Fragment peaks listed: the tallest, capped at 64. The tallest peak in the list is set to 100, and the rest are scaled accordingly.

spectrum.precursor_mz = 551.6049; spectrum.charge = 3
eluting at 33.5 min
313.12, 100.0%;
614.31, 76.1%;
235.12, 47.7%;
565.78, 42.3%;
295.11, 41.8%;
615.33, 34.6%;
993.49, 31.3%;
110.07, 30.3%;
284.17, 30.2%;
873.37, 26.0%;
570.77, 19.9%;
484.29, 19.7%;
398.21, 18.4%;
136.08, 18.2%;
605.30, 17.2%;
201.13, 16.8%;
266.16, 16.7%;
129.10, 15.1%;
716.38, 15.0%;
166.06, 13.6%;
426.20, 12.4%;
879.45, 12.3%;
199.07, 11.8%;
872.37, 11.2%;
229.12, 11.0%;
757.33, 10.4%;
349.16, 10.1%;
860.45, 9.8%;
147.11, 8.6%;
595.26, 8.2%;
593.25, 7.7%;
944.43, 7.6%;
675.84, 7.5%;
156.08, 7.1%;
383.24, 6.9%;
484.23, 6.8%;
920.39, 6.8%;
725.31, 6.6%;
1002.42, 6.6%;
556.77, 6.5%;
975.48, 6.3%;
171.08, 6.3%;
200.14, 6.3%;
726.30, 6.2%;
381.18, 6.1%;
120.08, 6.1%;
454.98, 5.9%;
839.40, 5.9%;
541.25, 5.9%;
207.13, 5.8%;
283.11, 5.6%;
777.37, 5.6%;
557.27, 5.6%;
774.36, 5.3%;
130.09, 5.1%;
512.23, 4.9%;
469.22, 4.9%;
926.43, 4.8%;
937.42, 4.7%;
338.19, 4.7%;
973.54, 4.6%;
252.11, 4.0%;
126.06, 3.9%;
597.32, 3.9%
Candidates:
#1 (-17.03)-QSNLPHNYTMTVHK (99%)
Mods: cyclisation to pyroglutamate on the N-terminus | Explained intensity: 77% | Backbone bonds with an ion: 12 of 13 | Species: Homo sapiens | Observed mass: 1651.793 Da | Residues the ladder does not order: Q1-S2
Marked peaks: y1 +K = 147.11, y2 +H = 284.17, y3 +V = 383.24, y4 +T = 484.29, y5 +M = 615.33, y6 +T = 716.38, y7 +Y = 879.45, y8 +N = 993.49, y9²⁺ +H = 565.78, y10²⁺ +P = 614.31, b2 +(-17.03)-QS = 199.07, b3 +N = 313.12, b4 +L = 426.20, b7 +PHN = 774.36, b8 +Y = 937.42, y1-H2O = 129.10, y1-NH3 = 130.09, y2-H2O = 266.16, y5-H2O = 597.32, y8-H2O = 975.48, y9-H2O²⁺ = 556.77, y9-NH3²⁺ = 557.27, y10-H2O²⁺ = 605.30, b3-H2O = 295.11, b7-NH3 = 757.33, b8-NH3 = 920.39, a2 = 171.08, a4 = 398.21, int. TV = 201.13, int. PH-CO = 207.13, int. PH = 235.12, int. HN = 252.11, int. TVH = 338.19, int. PHN = 349.16, int. MTVH = 469.22, int. PHNY = 512.23, imm H = 110.07, imm Y = 136.08

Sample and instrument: Derived from Homo sapiens. Frag. method: HCD.